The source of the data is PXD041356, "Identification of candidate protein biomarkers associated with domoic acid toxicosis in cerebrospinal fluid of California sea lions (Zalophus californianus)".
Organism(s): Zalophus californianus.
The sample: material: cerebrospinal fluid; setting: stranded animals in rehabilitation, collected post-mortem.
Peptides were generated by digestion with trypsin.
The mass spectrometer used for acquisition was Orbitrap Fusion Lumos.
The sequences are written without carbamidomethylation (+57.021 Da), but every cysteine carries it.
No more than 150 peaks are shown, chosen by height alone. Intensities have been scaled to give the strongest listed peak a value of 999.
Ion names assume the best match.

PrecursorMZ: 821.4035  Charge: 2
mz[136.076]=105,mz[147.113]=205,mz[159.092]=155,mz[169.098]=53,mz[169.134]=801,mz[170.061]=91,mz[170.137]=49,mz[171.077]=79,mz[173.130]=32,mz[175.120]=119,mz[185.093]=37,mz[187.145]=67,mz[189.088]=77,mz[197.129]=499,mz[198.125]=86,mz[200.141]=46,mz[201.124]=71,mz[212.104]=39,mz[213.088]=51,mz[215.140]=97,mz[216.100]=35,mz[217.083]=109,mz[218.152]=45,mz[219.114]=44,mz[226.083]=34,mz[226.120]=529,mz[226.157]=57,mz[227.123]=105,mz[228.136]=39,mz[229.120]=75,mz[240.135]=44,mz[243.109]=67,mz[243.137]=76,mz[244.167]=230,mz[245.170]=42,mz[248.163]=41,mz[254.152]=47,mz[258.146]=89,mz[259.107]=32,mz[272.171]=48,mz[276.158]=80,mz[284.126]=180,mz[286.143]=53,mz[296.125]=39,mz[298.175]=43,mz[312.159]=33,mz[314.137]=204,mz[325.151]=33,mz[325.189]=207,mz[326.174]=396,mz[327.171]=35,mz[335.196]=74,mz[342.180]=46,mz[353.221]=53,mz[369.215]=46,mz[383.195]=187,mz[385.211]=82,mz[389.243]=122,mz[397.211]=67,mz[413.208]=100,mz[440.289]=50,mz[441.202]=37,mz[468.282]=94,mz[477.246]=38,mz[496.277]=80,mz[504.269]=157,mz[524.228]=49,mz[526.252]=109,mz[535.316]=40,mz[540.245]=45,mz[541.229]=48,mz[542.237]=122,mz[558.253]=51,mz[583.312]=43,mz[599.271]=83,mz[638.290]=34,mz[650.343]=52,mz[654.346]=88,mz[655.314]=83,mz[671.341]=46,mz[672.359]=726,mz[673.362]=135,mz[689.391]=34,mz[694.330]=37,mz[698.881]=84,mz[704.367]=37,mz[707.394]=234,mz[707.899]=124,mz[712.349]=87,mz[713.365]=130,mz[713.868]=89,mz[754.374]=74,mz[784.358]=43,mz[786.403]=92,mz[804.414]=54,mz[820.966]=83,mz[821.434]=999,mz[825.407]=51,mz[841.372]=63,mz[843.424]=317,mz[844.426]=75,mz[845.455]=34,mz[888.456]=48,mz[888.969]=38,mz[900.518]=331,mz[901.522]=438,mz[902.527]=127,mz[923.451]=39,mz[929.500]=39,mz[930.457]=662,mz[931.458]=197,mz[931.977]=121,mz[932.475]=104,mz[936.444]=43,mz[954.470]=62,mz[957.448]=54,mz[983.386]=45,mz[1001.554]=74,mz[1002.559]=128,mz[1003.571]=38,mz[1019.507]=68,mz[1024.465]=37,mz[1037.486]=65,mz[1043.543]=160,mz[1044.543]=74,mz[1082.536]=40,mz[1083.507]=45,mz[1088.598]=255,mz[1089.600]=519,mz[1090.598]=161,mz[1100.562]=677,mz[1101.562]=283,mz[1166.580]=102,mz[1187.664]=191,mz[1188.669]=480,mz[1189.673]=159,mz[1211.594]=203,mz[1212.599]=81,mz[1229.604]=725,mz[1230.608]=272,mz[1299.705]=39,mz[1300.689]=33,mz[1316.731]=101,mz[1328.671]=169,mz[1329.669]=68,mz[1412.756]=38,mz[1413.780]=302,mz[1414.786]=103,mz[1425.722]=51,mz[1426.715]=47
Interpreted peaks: 147.11 [y(1)], 189.09 [a(2)], 217.08 [b(2)], 258.15 [y(2)-H2O], 259.11 [int SGN], 276.16 [y(2)], 284.13 [int PAD], 286.14 [a(3)], 296.13 [b(3)-H2O], 312.16 [int DPV], 314.14 [b(3)], 326.17 [int PVE], 383.20 [int PVEG], 385.21 [a(4)], 389.24 [y(3)], 397.21 [int PADL], 413.21 [b(4)], 441.20 [int DPVE], 496.28 [int PVEGL], 504.27 [y(4)], 526.25 [int PADLE], 583.31 [int PVEGLS], 599.27 [b(6)], 654.35 [y(6)-H2O], 672.36 [y(6)], 673.36 [y(6) 13C], 704.37 [y(14)-H2O(2+)], 712.35 [b(7)], 713.37 [y(14)(2+)], 713.87 [y(14)(2+) 13C], 786.40 [y(7)], 825.41 [y(8)-H2O], 843.42 [y(8)], 844.43 [y(8) 13C], 930.46 [y(9)], 931.46 [y(9) 13C], 1043.54 [y(10)], 1044.54 [y(10) 13C], 1100.56 [y(11)], 1101.56 [y(11) 13C], 1211.59 [y(12)-H2O], 1212.60 [y(12)-H2O 13C], 1229.60 [y(12)], 1230.61 [y(12) 13C], 1328.67 [y(13)], 1329.67 [y(13) 13C], 1425.72 [y(14)], 1426.72 [y(14) 13C]
Best match: TDPVEGLSGNPADLEK (confidence 99%)
Monoisotopic mass: 1640.7893 Da
Bond coverage: 13 of 15
Protein: Calcium-transporting ATPase (ATP2B4, A0A6J2ED73)
Location: 60-75
Taxon: Zalophus californianus
Observed mass: 1640.792 Da